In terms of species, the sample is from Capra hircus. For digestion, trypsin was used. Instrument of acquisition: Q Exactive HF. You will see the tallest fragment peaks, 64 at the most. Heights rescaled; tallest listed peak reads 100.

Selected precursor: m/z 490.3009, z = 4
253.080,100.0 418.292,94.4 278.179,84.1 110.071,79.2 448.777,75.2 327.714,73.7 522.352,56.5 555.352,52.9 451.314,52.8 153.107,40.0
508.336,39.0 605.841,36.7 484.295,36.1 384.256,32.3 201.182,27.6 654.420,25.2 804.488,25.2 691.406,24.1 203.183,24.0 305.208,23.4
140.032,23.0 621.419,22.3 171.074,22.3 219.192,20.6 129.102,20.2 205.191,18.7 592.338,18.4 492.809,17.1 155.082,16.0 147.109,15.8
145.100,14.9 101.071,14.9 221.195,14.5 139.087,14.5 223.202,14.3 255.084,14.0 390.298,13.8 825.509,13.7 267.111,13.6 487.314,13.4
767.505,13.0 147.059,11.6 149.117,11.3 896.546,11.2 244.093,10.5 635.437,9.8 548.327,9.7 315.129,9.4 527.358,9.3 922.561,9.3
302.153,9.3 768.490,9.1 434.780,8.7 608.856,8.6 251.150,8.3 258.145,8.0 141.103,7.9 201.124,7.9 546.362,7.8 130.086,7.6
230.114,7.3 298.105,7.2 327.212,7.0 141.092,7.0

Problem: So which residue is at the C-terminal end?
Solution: Lysine, i.e. K.

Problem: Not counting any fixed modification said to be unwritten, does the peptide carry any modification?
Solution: Yes. On the peptide: an iTRAQ 8-plex tag on the N-terminus and an iTRAQ 8-plex tag on K12.

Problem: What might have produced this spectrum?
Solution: (itraq8)-LHVLEAQDLIAK(itraq8) 99%

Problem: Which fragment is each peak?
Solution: 101.071: immonium Q; 110.071: immonium H; 244.093: internal-QD; 278.179: b2^2; 315.129: internal-AQD; 327.714: b3^2; 384.256: b4^2; 390.298: a1; 418.292: b1; 448.777: b5^2; 451.314: y1; 484.295: b6^2; 522.352: y2; 527.358: a2; 548.327: b7^2; 555.352: b2; 605.841: b8^2; 635.437: y3; 654.420: b3; 767.505: b4; 896.546: b5

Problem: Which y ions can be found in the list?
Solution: y1, y2 and y3.